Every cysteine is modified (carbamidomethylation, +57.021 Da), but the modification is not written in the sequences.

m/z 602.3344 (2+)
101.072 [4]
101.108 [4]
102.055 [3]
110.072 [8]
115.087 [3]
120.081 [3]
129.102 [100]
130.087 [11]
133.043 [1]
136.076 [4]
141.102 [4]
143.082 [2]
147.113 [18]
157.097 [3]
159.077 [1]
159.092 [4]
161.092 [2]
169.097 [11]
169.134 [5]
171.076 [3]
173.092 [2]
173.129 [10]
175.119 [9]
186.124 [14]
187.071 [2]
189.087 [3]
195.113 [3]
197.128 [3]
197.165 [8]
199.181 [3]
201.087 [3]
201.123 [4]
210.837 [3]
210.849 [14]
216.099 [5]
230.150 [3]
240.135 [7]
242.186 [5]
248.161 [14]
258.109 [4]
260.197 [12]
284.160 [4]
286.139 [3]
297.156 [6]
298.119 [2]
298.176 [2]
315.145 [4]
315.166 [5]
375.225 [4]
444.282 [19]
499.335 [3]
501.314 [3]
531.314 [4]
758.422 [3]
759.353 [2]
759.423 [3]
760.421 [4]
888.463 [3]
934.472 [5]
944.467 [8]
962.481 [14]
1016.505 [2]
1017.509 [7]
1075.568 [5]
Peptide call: KISDTQGVDLK
Estimated confidence: 0.99
Elemental formula: C51H90N14O19
Share of listed intensity explained: 43%
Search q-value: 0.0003
Precursor neutral mass: 1202.654 Da
Order taken from the database: S3-D4, T5-Q6, G7-V8
Peak identities: 101.072 is Imm-Q | 101.108 is a1 | 129.102 is y1-H2O | 130.087 is y1-NH3 | 147.113 is y1 | 242.186 is b2 | 260.197 is y2 | 375.225 is y3 | 531.314 is y5 | 760.421 is y7 | 944.467 is b9 | 962.481 is y9 | 1075.568 is y10
Apparently also in the isolation window: GKEEWQPVTK [z=2] - 186.124 is b2 | 248.161 is y2 | 315.166 is b3 | 444.282 is y4 | 758.422 is y6 | 1016.505 is y8

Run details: Material from Macrostomum lignano was analysed. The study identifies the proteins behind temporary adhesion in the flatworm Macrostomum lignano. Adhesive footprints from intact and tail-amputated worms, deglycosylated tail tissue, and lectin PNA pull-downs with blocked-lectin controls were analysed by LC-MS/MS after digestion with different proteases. Recorded for this sample: strain: DV1; material: tail tissue; extract: deglycosylated. The peptides result from digestion with trypsin. Mass spectrometer Q Exactive, fragmentation HCD.